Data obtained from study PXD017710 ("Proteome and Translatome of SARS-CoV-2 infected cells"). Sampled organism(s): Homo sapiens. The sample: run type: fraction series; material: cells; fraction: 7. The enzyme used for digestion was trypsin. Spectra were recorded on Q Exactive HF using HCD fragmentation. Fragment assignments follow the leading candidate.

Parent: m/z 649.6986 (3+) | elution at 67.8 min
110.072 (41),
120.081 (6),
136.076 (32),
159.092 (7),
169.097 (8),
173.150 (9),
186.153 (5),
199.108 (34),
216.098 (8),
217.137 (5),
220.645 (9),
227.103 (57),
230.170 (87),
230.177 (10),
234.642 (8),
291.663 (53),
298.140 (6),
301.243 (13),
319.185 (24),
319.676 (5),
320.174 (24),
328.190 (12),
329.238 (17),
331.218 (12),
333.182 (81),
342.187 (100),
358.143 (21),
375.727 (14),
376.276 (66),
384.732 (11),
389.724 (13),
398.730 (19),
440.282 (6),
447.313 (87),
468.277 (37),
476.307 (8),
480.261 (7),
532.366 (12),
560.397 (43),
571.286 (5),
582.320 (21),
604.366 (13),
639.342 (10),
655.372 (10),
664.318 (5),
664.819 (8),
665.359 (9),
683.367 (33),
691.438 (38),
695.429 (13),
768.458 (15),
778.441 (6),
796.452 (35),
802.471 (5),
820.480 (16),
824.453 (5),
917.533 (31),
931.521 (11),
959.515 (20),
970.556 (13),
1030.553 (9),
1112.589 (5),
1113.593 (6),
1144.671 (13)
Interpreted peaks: 376.276 y1+, 447.313 y2+, 560.397 y3+, 691.438 y4+, 820.480 y5+, 917.533 y6+, 331.218 b1+, 468.277 b2+, 234.642 b2++, 582.320 b3+, 291.663 b3++, 683.367 b4+, 342.187 b4++, 796.452 b5+, 398.730 b5++, 959.515 b6+, 480.261 b6++, 1030.553 b7+, 802.471 y5-H2O+, 970.556 y7-H2O+, 665.359 b4-H2O+, 333.182 b4-H2O++, 778.441 b5-H2O+, 389.724 b5-H2O++, 440.282 a2+, 655.372 a4+, 768.458 a5+, 931.521 a6+, 169.097 internal AP, 199.108 internal PE-CO, 216.098 internal NT, 227.103 internal PE, 298.140 internal APE, 358.143 internal PEM, 110.072 imm H, 136.076 imm Y, 230.170 whole tag
ID: (tmt)-THNTLYAPEMLAK(tmt)
Conf.: secure, 99%
Alternatives: n/a
PTMs: a TMT 6/10/11-plex tag on the N-terminus and a TMT 6/10/11-plex tag on K13
Theoretical neutral mass: 1946.0701 Da
Mass error: +2.0 ppm
Backbone bonds with an ion: 12 of 12
Species: Homo sapiens
Neutral mass: 1946.074 Da
Stretches of unproven order: none